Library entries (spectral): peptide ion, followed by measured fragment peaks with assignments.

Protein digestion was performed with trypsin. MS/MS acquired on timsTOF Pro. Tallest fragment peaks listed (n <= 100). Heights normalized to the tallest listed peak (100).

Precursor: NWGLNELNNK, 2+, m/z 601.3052
229.138	7
240.133	9
301.131	18 (b2)
340.151	8
358.148	19 (b3)
362.170	7
367.161	10
375.195	8 (y3)
382.161	8
389.682	9
427.180	8
437.231	7
448.198	10
453.229	8 (b4-H2O)
475.697	8
477.682	8
478.276	11
479.670	8
486.217	12
492.736	7
501.268	7
527.321	25
529.252	8
535.271	7 (y9-H2O^2)
535.763	13 (y9-NH3^2)
539.269	10
539.678	8
543.659	8
548.242	8
552.288	11
558.330	8
560.267	8
563.275	7
563.946	10
567.184	9
568.246	8 (b5-NH3)
568.806	10
570.787	14
574.307	8
576.271	15
591.312	12
592.790	10 (p-NH3^2)
599.308	11 (y5-H2O)
617.329	9 (y5)
621.292	7
638.287	11
641.366	15
645.262	7
668.826	15
672.353	7
690.362	8
701.828	7
705.368	9
708.368	8
709.283	9
712.343	12
714.332	40 (b6)
716.313	8
716.385	33
729.324	12
731.365	74 (y6)
733.362	8
736.089	8
741.381	11
746.397	10
749.353	13
751.330	11
772.251	8
797.389	24
799.401	9
804.425	7
827.425	11 (y7-NH3)
833.413	9
840.905	7
843.378	7
844.439	68 (y7)
845.426	19
853.427	14
857.426	7
860.342	8
867.422	9
872.439	8
884.446	31 (y8-NH3)
887.454	14
901.471	100 (y8)
914.488	11
916.466	7
924.436	9 (b8-NH3)
939.484	10
943.467	11
968.477	10
974.481	86
1006.492	11
1011.467	9
1021.468	11
1052.560	8
1097.539	45
1150.590	11
1201.630	17
1235.628	20
Assignment confidence: very strong, 99%

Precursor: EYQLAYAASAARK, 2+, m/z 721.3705
247.107	4
265.120	8 (a2)
277.103	2
293.112	8 (b2)
303.214	7 (y2)
349.183	3
364.154	3
374.252	4 (y3)
391.231	5
393.186	5
393.963	2
403.159	14 (b3-H2O)
405.610	2
421.172	15 (b3)
422.167	7
423.184	5
446.289	3
447.188	2
467.269	3
471.229	3
475.261	3
488.255	3
495.642	4
504.239	4
506.257	5 (a4)
516.238	7 (b4-H2O)
518.231	3
522.674	7
525.215	2
527.217	5
528.293	2
532.309	15
533.324	8
534.253	25 (b4)
546.293	3
556.666	3
559.286	3
566.817	2 (y11-NH3^2)
570.249	4
573.333	3
575.327	10 (y11^2)
576.960	2
587.282	10 (b5-H2O)
589.259	2
594.780	2
599.577	4
603.357	25 (y6)
603.527	2
605.316	2
605.755	2
607.284	4
621.525	6
622.606	4
639.534	2
648.328	3 (b12^2)
655.264	2
664.774	2
667.322	4
673.369	5
674.388	35 (y7)
676.325	3
676.403	3
703.363	3
709.362	6
711.365	2
712.368	8 (p-H2O^2)
728.218	3
740.352	2
741.354	3
748.370	5
751.347	4
768.352	9 (b6)
780.389	5
819.444	5 (y8-H2O)
837.448	39 (y8)
839.562	3
876.469	5
890.454	6
893.482	4
895.401	3
908.491	70 (y9)
910.428	8 (b8)
912.497	3
1005.555	4
1021.583	45 (y10)
1024.584	5
1031.544	2
1119.518	5
1131.567	13
1149.638	7 (y11)
1150.641	21
1152.678	3
1160.600	4
1179.554	3
1212.612	3
1212.832	2
1312.685	23 (y12)
1314.711	5
1315.632	3
1441.722	100
Assignment confidence: very strong, 99%